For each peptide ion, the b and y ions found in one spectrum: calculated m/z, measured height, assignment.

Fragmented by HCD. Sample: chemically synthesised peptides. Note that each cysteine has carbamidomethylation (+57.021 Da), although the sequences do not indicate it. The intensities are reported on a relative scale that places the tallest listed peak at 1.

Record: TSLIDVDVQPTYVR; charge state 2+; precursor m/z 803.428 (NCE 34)
  175.119; 0.579 y1
  189.087; 0.268 b2
  274.187; 0.055 y2
  302.171; 0.580 b3
  415.255; 0.112 b4
  530.282; 0.203 b5
  635.351; 0.943 y5
  744.377; 0.091 b7
  763.410; 0.533 y6
  862.478; 0.448 y7
  977.505; 0.944 y8
  1076.573; 0.483 y9
  1191.600; 1.000 y10
  1304.684; 0.286 y11

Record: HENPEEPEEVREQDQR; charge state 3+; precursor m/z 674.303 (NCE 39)
  175.119; 0.135 y1
  267.109; 0.337 b2
  303.178; 1.000 y2
  381.152; 0.069 b3
  418.204; 0.019 y3
  465.741; 0.059 y7 2+
  530.263; 0.040 y8 2+
  546.263; 0.033 y4
  607.247; 0.018 b5
  643.310; 0.169 y10 2+
  675.306; 0.044 y5
  707.831; 0.056 y11 2+
  736.290; 0.029 b6
  772.353; 0.022 y12 2+
  820.879; 0.144 y13 2+
  831.407; 0.008 y6
  877.901; 0.104 y14 2+
  930.475; 0.017 y7
  942.422; 0.050 y15 2+
  1285.613; 0.012 y10

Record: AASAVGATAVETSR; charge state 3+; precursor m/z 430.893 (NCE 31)
  143.081; 0.654 b2
  175.119; 0.642 y1
  230.114; 0.340 b3
  262.151; 0.160 y2
  363.199; 0.208 y3
  382.201; 0.184 y7 2+
  400.219; 0.242 b5
  492.241; 1.000 y4
  591.310; 0.710 y5
  662.347; 0.440 y6
  763.394; 0.216 y7
  891.453; 0.249 y9

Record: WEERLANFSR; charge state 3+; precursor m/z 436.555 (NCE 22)
  175.119; 0.012 y1
  205.113; 0.007 y3 2+
  262.151; 0.026 y2
  297.653; 0.004 y5 2+
  301.140; 0.005 b4 2+
  316.129; 0.046 b2
  354.195; 0.001 y6 2+
  357.682; 0.008 b5 2+
  393.201; 0.019 b6 2+
  409.219; 0.058 y3
  432.246; 0.053 y7 2+
  445.172; 0.002 b3
  450.222; 0.007 b7 2+
  496.767; 0.583 y8 2+
  523.262; 0.098 y4
  523.756; 0.005 b8 2+
  561.289; 1.000 y9 2+
  594.299; 0.023 y5
  601.273; 0.003 b4
  707.383; 0.007 y6
  714.357; 0.005 b5
  785.394; 0.008 b6
  899.437; 0.004 b7

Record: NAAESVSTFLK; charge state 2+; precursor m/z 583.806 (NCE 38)
  147.113; 0.338 y1
  186.087; 1.000 b2
  257.124; 0.404 b3
  260.197; 0.370 y2
  386.167; 0.039 b4
  407.265; 0.392 y3
  508.313; 0.284 y4
  595.345; 0.591 y5
  694.413; 0.253 y6
  781.445; 0.498 y7
  910.488; 0.362 y8
  981.525; 0.444 y9
  1052.562; 0.037 y10

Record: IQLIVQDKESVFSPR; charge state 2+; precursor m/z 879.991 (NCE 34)
  175.119; 0.051 y1
  242.150; 1.000 b2
  272.172; 0.061 y2
  355.234; 0.683 b3
  359.204; 0.073 y3
  468.318; 0.078 b4
  506.272; 0.075 y4
  596.801; 0.032 y10 2+
  605.341; 0.040 y5
  646.336; 0.115 y11 2+
  692.373; 0.185 y6
  702.878; 0.065 y12 2+
  759.420; 0.114 y13 2+
  821.415; 0.100 y7
  823.449; 0.031 y14 2+
  949.510; 0.224 y8
  1064.537; 0.191 y9
  1192.596; 0.276 y10
  1291.664; 0.510 y11
  1404.748; 0.157 y12
  1517.832; 0.123 y13